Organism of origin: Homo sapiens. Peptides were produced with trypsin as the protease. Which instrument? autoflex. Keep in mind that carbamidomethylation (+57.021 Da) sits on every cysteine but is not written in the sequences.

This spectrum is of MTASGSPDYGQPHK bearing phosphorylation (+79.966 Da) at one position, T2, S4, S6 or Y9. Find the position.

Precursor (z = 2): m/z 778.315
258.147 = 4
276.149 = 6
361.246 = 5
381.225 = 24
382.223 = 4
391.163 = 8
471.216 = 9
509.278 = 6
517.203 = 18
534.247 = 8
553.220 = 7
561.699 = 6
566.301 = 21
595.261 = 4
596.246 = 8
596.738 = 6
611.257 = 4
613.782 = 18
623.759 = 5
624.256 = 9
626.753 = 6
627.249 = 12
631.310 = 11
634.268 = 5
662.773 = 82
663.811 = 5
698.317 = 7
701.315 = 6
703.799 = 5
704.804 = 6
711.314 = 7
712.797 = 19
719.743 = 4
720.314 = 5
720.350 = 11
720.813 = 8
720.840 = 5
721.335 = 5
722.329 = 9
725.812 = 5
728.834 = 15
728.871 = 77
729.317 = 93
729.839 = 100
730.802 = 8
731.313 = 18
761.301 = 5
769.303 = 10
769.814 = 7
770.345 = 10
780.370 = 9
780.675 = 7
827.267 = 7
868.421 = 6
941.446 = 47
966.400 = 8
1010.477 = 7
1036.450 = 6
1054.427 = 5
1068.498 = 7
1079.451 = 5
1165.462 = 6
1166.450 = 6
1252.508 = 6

The modification lies on S6, hence MTASGS(ph)PDYGQPHK. b4 at 391.163 and y10 at 1165.462 can be matched with the modification on S6, but not with it on S4. Fits S6, not Y9: b8 at 827.267 and y8 at 941.446. The signal assigned to b4 at 391.163, y11(2+) at 626.753 and y11 at 1252.508 is compatible with S6 and not with T2.

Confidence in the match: near certain
Matched peaks: p-H3PO4(2+) = 729.317, y8 = 941.446, y3 = 381.225, y5 = 566.301, y13(2+) = 712.797, b6-H3PO4 = 517.203, p-H2O(2+) = 769.303, y10-H3PO4(2+) = 534.247, b4 = 391.163, y9-H3PO4 = 1010.477, b8 = 827.267, p-NH3(2+) = 769.814, y11 = 1252.508, y11(2+) = 626.753, y4 = 509.278, y10 = 1165.462, y13-H2O(2+) = 703.799, y13-H3PO4(2+) = 663.811